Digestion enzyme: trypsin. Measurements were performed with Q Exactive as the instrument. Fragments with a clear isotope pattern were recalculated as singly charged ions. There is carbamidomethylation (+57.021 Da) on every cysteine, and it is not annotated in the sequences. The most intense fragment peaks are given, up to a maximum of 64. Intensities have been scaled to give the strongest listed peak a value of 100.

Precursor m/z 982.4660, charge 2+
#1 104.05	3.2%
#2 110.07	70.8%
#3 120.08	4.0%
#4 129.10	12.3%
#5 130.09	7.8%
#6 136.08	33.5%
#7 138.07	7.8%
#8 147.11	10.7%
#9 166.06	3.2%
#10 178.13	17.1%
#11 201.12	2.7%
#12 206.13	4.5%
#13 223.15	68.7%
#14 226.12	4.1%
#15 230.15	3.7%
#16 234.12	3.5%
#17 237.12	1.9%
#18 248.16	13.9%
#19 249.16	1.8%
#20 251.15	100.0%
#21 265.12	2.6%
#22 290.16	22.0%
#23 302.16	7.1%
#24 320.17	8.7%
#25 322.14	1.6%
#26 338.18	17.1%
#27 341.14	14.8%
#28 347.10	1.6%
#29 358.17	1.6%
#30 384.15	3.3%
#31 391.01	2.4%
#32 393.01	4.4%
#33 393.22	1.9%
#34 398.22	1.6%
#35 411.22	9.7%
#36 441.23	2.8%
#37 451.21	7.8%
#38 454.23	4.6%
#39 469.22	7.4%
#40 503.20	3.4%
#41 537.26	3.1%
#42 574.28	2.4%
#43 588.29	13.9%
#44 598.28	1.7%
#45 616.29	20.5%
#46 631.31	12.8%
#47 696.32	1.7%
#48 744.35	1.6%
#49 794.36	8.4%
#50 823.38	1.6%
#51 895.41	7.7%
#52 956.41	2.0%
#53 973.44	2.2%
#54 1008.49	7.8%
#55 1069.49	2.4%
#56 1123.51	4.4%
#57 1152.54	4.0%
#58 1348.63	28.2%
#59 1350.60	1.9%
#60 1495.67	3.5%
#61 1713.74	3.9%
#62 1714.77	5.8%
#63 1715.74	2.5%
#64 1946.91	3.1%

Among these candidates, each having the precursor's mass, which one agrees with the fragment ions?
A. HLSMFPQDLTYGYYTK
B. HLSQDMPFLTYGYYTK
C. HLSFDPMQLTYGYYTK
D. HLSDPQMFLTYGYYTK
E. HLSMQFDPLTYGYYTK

Candidate A.

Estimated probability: 0.99
Assignments: [(104.05, "M immonium"), (110.07, "H immonium"), (120.08, "F immonium"), (129.10, "y1-H2O"), (130.09, "y1-NH3"), (136.08, "Y immonium"), (147.11, "y1"), (201.12, "int. LS"), (223.15, "a2"), (226.12, "int. PQ"), (230.15, "y2-H2O"), (237.12, "int. TY-CO"), (248.16, "y2"), (251.15, "b2"), (265.12, "int. TY"), (320.17, "b3-H2O"), (322.14, "int. TYG"), (338.18, "b3"), (341.14, "int. PQD"), (384.15, "int. YGY"), (393.22, "y3-H2O"), (411.22, "y3"), (441.23, "a4"), (451.21, "b4-H2O"), (454.23, "int. PQDL"), (469.22, "b4"), (574.28, "y4"), (588.29, "a5"), (598.28, "b5-H2O"), (616.29, "b5"), (631.31, "y5"), (794.36, "y6"), (823.38, "b7-H2O"), (895.41, "y7"), (956.41, "b8"), (973.44, "p-H2O²⁺"), (1008.49, "y8"), (1069.49, "b9"), (1123.51, "y9"), (1152.54, "b10-H2O"), (1348.63, "y11"), (1713.74, "y14")]